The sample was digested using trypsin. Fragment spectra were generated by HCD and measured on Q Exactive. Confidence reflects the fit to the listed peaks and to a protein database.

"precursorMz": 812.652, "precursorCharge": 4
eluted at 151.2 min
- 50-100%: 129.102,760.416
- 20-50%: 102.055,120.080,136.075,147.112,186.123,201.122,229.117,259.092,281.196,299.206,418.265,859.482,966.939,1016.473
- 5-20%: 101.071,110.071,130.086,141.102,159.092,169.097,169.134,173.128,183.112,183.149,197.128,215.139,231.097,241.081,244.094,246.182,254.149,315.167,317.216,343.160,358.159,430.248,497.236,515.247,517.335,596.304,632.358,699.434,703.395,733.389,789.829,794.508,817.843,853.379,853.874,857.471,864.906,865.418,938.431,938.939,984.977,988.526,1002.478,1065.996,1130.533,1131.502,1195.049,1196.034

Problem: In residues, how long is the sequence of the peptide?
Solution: A total of 31 residues.

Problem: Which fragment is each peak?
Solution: y1 at 147.112 | y2 at 246.182 | y3 at 317.216 | y4 at 418.265 | y5 at 517.335 | y6 at 632.358 | y7 at 703.395 | y8 at 760.416 | y9 at 859.482 | y9++ at 430.248 | y10 at 988.526 | b2 at 186.123 | b3 at 299.206 | b16++ at 864.906 | b17++ at 938.431 | b18++ at 966.939 | b19++ at 1016.473 | b21++ at 1130.533 | b22++ at 1195.049 | y1-H2O at 129.102 | y1-NH3 at 130.086 | y4-NH3++ at 201.122 | b2-NH3 at 169.097 | b3-H2O at 281.196 | b3-H2O++ at 141.102 | internal DI at 229.117 | internal TE at 231.097 | internal EE-H2O at 241.081 | internal GAD at 244.094 | internal EE at 259.092 | internal VGAD at 343.160 | internal VEE at 358.159 | immonium E at 102.055 | immonium H at 110.071 | immonium F at 120.080 | b17++ M+1 at 938.939

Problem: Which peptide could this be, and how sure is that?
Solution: GKIPATEEGDIFGHEFM[Oxidation]GVVEEVGADVTAVK
Match confidence: very high
Not ruled out: -

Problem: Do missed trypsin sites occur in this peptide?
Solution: No cut occurred after K2, so the count is 1.

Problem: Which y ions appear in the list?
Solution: y1, y2, y3, y4, y5, y6, y7, y8, y9 and y10.

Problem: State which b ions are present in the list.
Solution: b2, b3, b16, b17, b18, b19, b21 and b22.